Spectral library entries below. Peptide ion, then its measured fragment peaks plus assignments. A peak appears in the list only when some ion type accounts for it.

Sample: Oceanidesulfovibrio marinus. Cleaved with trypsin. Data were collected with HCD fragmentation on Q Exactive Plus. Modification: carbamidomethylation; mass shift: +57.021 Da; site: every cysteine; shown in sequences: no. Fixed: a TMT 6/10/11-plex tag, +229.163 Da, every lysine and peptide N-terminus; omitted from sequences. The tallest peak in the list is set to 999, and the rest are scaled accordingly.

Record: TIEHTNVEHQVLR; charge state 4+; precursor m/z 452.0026
101.07 -> 71 "immonium Q"
102.06 -> 97 "immonium E"
110.07 -> 999 "immonium H"
158.09 -> 30 "y1-NH3"
175.12 -> 242 "y1"
216.10 -> 92 "internal-TN"
221.10 -> 36 "internal-HT-H2O"
230.17 -> 59 "whole tag"
239.11 -> 24 "internal-HT"
249.10 -> 30 "internal-EH-H2O"
267.11 -> 29 "internal-EH"
271.18 -> 33 "y2-NH3"
288.20 -> 119 "y2"
326.70 -> 73 "y5^2"
331.22 -> 79 "b1"
355.70 -> 118 "b4^2"
382.21 -> 24 "y6-H2O^2"
387.27 -> 232 "y3"
397.22 -> 42 "b5-H2O^2"
406.23 -> 58 "b5^2"
411.55 -> 30 "y10^3"
440.75 -> 37 "y7^2"
444.30 -> 131 "b2"
447.50 -> 106 "prec-H2O^4"
447.75 -> 147 "prec-NH3^4"
454.24 -> 114 "b6-H2O^2"
463.25 -> 144 "b6^2"
473.58 -> 23 "b10^3"
497.32 -> 27 "y4-H2O"
497.77 -> 23 "y8^2"
498.31 -> 60 "y4-NH3"
503.78 -> 40 "b7-H2O^2"
512.78 -> 75 "b7^2"
515.33 -> 255 "y4"
539.79 -> 30 "y9-NH3^2"
545.35 -> 40 "a3"
548.30 -> 64 "y9^2"
568.30 -> 83 "b8-H2O^2"
573.34 -> 301 "b3"
577.31 -> 100 "b8^2"
607.82 -> 27 "y10-H2O^2"
645.83 -> 26 "b9^2"
652.39 -> 85 "y5"
781.43 -> 57 "y6"
Posterior probability: 0.99

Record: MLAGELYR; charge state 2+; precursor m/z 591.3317
102.06 -> 52 "immonium E"
112.09 -> 74 "immonium R-NH3"
136.08 -> 510 "immonium Y"
157.11 -> 37 "y1-H2O"
158.09 -> 179 "y1-NH3"
175.12 -> 999 "y1"
187.07 -> 36 "internal-GE"
230.17 -> 652 "whole tag"
321.15 -> 237 "y2-NH3"
333.21 -> 174 "a1"
338.18 -> 43 "y2"
361.21 -> 327 "b1"
434.24 -> 49 "y3-NH3"
446.30 -> 38 "a2"
451.27 -> 256 "y3"
474.29 -> 187 "b2"
545.33 -> 131 "b3"
582.32 -> 46 "prec-H2O^2"
602.35 -> 115 "b4"
637.33 -> 65 "y5"
703.40 -> 85 "a5"
708.37 -> 162 "y6"
731.40 -> 663 "b5"
821.45 -> 203 "y7"
844.48 -> 377 "b6"
1007.54 -> 91 "b7"
Posterior probability: 0.99

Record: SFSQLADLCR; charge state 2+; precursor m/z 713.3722
112.09 -> 53 "immonium R-NH3"
120.08 -> 87 "immonium F"
133.04 -> 86 "immonium C(cam)"
158.09 -> 84 "y1-NH3"
175.12 -> 517 "y1"
187.07 -> 30 "internal-AD"
230.17 -> 509 "whole tag"
274.12 -> 36 "internal-LC"
289.21 -> 61 "a1"
300.15 -> 35 "internal-LAD"
317.20 -> 223 "b1"
318.12 -> 240 "y2-NH3"
335.15 -> 56 "y2"
431.21 -> 67 "y3-NH3"
436.27 -> 63 "a2"
448.23 -> 999 "y3"
464.27 -> 119 "b2"
546.23 -> 43 "y4-NH3"
551.30 -> 95 "b3"
563.26 -> 45 "y4"
634.30 -> 55 "y5"
651.36 -> 35 "a4"
679.36 -> 224 "b4"
704.36 -> 153 "prec-H2O^2"
704.86 -> 167 "prec-NH3^2"
747.38 -> 48 "y6"
792.44 -> 126 "b5"
863.48 -> 97 "b6"
875.44 -> 29 "y7"
962.47 -> 103 "y8"
978.51 -> 605 "b7"
1091.59 -> 84 "b8"
1109.54 -> 99 "y9"
Posterior probability: 0.99

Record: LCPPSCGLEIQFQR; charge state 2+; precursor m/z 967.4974
120.08 -> 35 "immonium F"
133.04 -> 30 "immonium C(cam)"
175.12 -> 202 "y1"
230.17 -> 460 "whole tag"
276.13 -> 27 "internal-QF"
286.15 -> 50 "y2-NH3"
303.18 -> 40 "y2"
315.26 -> 252 "a1"
343.25 -> 657 "b1"
433.22 -> 40 "y3-NH3"
450.25 -> 60 "y3"
475.29 -> 235 "a2"
503.28 -> 999 "b2"
578.30 -> 56 "y4"
600.34 -> 38 "b3"
667.83 -> 33 "y11^2"
668.33 -> 33 "y11^2 iso1"
691.39 -> 134 "y5"
716.36 -> 294 "y12^2"
784.42 -> 28 "b5"
796.37 -> 38 "y13^2"
820.43 -> 30 "y6"
944.45 -> 28 "b6"
958.49 -> 47 "prec-H2O^2"
958.98 -> 91 "prec-NH3^2"
990.53 -> 50 "y8"
1001.47 -> 28 "b7"
1114.56 -> 30 "b8"
1150.56 -> 28 "y9"
1237.60 -> 41 "y10"
1243.60 -> 85 "b9"
1334.65 -> 124 "y11"
1356.68 -> 44 "b10"
1431.70 -> 504 "y12"
1484.74 -> 35 "b11"
1591.73 -> 183 "y13"
1759.86 -> 23 "b13"
Posterior probability: 0.99

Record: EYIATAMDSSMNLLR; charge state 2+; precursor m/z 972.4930
136.08 -> 148 "immonium Y"
158.09 -> 101 "y1-NH3"
175.12 -> 799 "y1"
230.17 -> 884 "whole tag"
331.22 -> 295 "a1"
359.21 -> 999 "b1"
494.28 -> 188 "a2"
522.28 -> 880 "b2"
607.37 -> 176 "a3"
635.36 -> 698 "b3"
706.40 -> 485 "b4"
733.40 -> 140 "y6"
807.44 -> 286 "b5"
820.43 -> 894 "y7"
878.48 -> 164 "b6"
935.46 -> 143 "y8"
963.49 -> 545 "prec-H2O^2"
1009.52 -> 114 "b7"
1066.50 -> 159 "y9"
1124.55 -> 429 "b8"
1137.54 -> 246 "y10"
1238.59 -> 351 "y11"
1309.62 -> 523 "y12"
1422.71 -> 264 "y13"
1585.77 -> 226 "y14"
Posterior probability: 0.99